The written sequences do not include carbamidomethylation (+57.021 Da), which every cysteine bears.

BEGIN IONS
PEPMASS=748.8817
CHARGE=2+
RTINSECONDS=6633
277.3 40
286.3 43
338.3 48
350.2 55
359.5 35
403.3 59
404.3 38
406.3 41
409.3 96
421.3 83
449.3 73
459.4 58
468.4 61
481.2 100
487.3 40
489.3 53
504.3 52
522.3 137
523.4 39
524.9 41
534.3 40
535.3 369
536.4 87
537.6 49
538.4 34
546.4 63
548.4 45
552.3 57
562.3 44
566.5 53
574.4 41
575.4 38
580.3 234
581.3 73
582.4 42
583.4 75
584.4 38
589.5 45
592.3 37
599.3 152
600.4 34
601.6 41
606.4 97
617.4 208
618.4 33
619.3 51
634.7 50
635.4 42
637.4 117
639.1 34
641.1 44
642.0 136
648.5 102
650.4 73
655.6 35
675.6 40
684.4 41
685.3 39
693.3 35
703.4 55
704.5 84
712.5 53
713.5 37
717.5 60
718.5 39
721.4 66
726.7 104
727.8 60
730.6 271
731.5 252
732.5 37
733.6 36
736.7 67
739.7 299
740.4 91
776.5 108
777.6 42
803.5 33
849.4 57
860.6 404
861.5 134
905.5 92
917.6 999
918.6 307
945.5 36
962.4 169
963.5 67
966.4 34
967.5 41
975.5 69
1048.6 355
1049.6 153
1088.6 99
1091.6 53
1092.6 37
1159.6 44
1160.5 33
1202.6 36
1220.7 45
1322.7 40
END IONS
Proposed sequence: VDAYMGPLQIAYR (99%)
Modified residues: none
Calculated monoisotopic mass: 1495.7493 Da
Precursor mass error: -0.3 ppm
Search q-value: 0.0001
Fragment ions: b(3) at 286.3, y(2) at 338.3, y(3) at 409.3, a(4) at 421.3, b(4) at 449.3, y(4) at 522.3, y(4) iso1 at 523.4, a(5) at 552.3, b(5)-H2O at 562.3, b(5) at 580.3, b(5) iso1 at 581.3, y(10)²⁺ at 606.4, b(6)-H2O at 619.3, b(6) at 637.4, y(11)²⁺ at 642.0, y(5) at 650.4, y(7) at 860.6, y(7) iso1 at 861.5, y(8) at 917.6, y(8) iso1 at 918.6, b(9) at 975.5, y(9) at 1048.6, y(9) iso1 at 1049.6, b(10) at 1088.6, b(11) at 1159.6, b(11) iso1 at 1160.5, b(12) at 1322.7

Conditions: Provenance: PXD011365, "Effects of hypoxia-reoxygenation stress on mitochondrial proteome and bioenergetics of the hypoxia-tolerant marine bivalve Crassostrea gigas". The analysed material came from Magallana gigas. Sample conditions: material: gill mitochondria; extract: phosphoprotein-enriched mitochondrial proteins. The protease used was trypsin. Fragmentation = CID. Low-resolution MS/MS; allow 0.5 m/z on fragment masses.